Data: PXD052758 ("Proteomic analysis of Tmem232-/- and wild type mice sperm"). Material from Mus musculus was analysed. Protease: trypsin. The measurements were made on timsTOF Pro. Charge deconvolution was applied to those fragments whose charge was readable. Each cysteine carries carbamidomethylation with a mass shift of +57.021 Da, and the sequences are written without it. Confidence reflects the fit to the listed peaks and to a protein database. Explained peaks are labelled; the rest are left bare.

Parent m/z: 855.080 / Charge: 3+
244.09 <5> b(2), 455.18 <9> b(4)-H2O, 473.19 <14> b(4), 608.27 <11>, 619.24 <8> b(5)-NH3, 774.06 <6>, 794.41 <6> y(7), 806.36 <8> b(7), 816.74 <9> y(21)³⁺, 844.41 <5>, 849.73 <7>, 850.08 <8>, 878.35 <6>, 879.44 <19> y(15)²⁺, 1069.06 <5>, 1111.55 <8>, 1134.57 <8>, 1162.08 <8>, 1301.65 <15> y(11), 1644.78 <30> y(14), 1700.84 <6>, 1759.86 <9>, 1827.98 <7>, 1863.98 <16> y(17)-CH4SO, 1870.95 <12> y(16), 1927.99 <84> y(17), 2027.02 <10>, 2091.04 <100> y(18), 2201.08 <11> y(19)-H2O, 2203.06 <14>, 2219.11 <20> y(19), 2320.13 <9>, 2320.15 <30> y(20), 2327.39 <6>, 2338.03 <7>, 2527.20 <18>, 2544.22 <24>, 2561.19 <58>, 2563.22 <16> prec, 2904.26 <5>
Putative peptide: DQTQYGLIDEVHQLEATINTM[+15.9949]K
Reliability: fairly confident
Modified residues: oxidation on M21; Formula: C109H175N29O40S; Intensity explained: 63%; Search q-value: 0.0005; Protein: Tektin-2 (Tekt2, Q922G7); Measured neutral mass: 2562.218 Da